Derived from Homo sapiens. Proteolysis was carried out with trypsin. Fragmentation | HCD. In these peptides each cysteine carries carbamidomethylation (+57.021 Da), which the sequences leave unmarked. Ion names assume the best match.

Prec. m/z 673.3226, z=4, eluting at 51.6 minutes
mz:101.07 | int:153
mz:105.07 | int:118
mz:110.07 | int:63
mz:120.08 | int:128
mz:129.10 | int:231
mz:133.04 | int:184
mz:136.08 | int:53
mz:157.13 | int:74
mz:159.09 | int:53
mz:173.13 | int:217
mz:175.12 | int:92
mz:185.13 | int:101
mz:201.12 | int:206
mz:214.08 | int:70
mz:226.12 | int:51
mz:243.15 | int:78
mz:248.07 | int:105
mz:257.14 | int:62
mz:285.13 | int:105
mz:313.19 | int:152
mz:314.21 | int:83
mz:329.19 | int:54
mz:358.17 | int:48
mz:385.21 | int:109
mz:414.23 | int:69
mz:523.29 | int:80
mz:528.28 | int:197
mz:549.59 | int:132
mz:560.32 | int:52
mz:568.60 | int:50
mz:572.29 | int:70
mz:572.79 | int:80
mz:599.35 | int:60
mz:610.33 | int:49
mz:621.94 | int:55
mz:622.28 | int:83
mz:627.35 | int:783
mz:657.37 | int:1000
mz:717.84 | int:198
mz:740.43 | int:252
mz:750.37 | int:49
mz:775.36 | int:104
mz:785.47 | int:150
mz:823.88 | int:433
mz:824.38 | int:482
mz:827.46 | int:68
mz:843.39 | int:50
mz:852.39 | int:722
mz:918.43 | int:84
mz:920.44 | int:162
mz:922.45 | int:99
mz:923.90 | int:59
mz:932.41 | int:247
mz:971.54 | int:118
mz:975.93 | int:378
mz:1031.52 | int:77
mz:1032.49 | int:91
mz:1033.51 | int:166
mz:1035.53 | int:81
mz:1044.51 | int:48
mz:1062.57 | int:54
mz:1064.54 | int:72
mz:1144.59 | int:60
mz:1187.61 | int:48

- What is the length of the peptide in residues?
  24 amino acid residues.

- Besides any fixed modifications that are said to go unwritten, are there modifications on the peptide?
  Modifications to report: none.

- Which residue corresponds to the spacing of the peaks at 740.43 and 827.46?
  A residue mass of 87.03, that of serine (S), matches the observed gap of 87.03.

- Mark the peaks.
  y1 175.12
y5 560.32
y6 657.37
y6++ 329.19
y7 785.47
y8 971.54
y10 1187.61
y12++ 717.84
y13++ 775.36
y14++ 823.88
y14+++ 549.59
y15++ 852.39
y15+++ 568.60
y16++ 932.41
y16+++ 621.94
y17++ 975.93
b2 243.15
b3 358.17
b5 528.28
b6 627.35
b7 740.43
b8 827.46
b8++ 414.23
b10 1044.51
y15-H2O++ 843.39
y16-NH3++ 923.90
b2-NH3 226.12
b6-NH3 610.33
a6 599.35
int. IS-CO 173.13
int. IS 201.12
int. SC 248.07
int. DGLV 385.21
imm Q 101.07
imm C(cam) 133.04
imm W 159.09
y16+++ isotope 622.28
y14++ isotope 824.38

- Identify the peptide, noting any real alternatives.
  NKDGLVISCGPDSCSEWKPGSLQR
Conf.: confident

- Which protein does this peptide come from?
  DIS3-like exonuclease 1 (DIS3L, Q8TF46), residues 905 to 928.